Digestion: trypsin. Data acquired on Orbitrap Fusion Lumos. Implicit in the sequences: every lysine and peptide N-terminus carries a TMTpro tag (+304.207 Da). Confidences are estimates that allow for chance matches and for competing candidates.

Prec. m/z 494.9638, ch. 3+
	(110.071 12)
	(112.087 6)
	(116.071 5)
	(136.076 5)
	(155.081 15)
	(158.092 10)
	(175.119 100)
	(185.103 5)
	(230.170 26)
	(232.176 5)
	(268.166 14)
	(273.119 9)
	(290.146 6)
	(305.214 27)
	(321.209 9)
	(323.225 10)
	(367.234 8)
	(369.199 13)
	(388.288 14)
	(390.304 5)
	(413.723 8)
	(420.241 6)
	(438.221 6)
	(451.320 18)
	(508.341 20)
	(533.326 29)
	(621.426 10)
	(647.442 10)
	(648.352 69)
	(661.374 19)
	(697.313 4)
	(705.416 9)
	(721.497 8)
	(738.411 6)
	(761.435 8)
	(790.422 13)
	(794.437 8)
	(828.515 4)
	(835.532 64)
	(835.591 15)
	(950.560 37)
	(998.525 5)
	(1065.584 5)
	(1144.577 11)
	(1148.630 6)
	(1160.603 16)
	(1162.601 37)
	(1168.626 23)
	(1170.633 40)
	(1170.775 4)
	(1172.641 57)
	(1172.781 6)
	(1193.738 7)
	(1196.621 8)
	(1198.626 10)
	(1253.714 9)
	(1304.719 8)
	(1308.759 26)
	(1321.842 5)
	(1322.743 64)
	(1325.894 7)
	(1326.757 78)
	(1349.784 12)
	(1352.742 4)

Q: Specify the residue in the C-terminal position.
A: Arginine, R.

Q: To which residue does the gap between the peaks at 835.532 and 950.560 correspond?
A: A residue mass of 115.027, that of aspartate (D), matches the observed gap of 115.028.

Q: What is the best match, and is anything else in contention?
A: LDDIKDR
Certainty: firm, 99%

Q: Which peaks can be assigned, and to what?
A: 175.12 [y1] | 648.35 [b3] | 835.53 [y4] | 950.56 [y5] | 533.33 [b2] | 305.21 [cleaved tag] | 1308.76 [b6] | 158.09 [y1-NH3] | 273.12 [y2-NH3] | 705.42 [y3-NH3] | 761.44 [b4] | 1193.74 [b5] | 290.15 [y2] | 112.09 [immonium R-NH3] | 1065.58 [y6] | 390.30 [a1]

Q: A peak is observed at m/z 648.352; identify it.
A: Assignment for m/z 648.352: b3, i.e. the first 3 residues (LDD), charge 1+.

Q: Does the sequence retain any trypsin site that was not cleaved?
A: 1; cleavage was missed after K5.

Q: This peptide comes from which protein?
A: Serine/threonine-protein kinase N2 (Pkn2, Q8BWW9), residues 45 to 51 (other genes whose proteins hold it: 1).